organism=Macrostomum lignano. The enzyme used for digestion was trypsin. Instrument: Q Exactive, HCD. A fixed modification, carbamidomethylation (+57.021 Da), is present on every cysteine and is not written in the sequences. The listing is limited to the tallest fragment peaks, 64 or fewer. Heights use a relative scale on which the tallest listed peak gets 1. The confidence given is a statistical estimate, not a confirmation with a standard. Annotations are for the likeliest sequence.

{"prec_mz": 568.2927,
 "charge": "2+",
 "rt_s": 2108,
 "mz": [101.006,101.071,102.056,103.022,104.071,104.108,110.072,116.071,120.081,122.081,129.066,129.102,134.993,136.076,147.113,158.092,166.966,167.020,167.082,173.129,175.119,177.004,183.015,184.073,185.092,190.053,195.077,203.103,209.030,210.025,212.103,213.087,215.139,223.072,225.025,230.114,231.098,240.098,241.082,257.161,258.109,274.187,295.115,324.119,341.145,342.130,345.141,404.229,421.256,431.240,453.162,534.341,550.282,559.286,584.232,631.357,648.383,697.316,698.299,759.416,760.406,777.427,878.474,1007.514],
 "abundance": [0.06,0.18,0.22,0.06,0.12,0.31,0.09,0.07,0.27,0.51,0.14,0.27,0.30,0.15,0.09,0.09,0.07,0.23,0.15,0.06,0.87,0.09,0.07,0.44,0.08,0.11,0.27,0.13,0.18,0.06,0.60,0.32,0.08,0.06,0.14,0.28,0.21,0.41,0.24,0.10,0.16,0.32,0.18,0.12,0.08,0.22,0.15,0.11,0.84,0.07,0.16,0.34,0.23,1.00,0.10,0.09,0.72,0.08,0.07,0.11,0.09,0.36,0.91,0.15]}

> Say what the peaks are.
a1 (101.071) | E immonium (102.056) | F immonium (120.081) | y1-NH3 (158.092) | y1 (175.119) | internal ET-CO (203.103) | internal ET-H2O (213.087) | a2 (230.114) | internal ET (231.098) | b2-H2O (240.098) | b2-NH3 (241.082) | y2-NH3 (257.161) | b2 (258.109) | y2 (274.187) | b3-H2O (341.145) | b3-NH3 (342.130) | internal TEN (345.141) | y3-NH3 (404.229) | y3 (421.256) | y4 (534.341) | prec-H2O 2+ (559.286) | b5-H2O (584.232) | y5-NH3 (631.357) | y5 (648.383) | b6-H2O (697.316) | b6-NH3 (698.299) | y6-H2O (759.416) | y6-NH3 (760.406) | y6 (777.427) | y7 (878.474) | y8 (1007.514)

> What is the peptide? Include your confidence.
1) QETENIFVR [very high]